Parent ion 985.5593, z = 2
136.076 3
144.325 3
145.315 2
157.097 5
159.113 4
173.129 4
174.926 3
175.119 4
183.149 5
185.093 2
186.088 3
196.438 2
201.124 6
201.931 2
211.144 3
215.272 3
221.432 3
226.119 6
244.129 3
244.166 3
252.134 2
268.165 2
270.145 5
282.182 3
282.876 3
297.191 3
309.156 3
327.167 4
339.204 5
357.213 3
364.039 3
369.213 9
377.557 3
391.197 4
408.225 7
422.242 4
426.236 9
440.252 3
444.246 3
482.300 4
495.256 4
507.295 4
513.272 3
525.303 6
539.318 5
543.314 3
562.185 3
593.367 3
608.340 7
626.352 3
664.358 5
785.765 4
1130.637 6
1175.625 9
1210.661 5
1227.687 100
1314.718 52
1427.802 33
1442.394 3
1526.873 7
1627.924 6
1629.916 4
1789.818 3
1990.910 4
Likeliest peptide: GVSVTVLSPPITALFQGQR - 0.50 / GVSVTVLSPPITAIFQGQR - 0.50
Mass alone cannot separate the I and L versions.
Measured neutral mass: 1969.104 Da
Identified fragments (top candidate): 157.097 [b2], 173.129 [internal VT-28], 175.119 [y1], 183.149 [internal PI-28], 185.093 [internal SP], 186.088 [internal QG], 201.124 [internal VT], 211.144 [internal PI], 226.119 [b3-18], 244.129 [b3], 426.236 [b5-18], 444.246 [b5], 525.303 [b6-18], 543.314 [b6], 593.367 [internal PPITAL], 1130.637 [y10], 1210.661 [y11-17], 1227.687 [y11], 1314.718 [y12], 1427.802 [y13], 1526.873 [y14], 1627.924 [y15]

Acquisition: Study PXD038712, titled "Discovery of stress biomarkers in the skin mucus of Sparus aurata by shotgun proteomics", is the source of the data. The biological material was derived from Sparus aurata. Conditions of this sample: material: skin mucus; treatment: hypoxia. The enzyme used for digestion was trypsin. Tandem mass spectra were obtained on Q Exactive.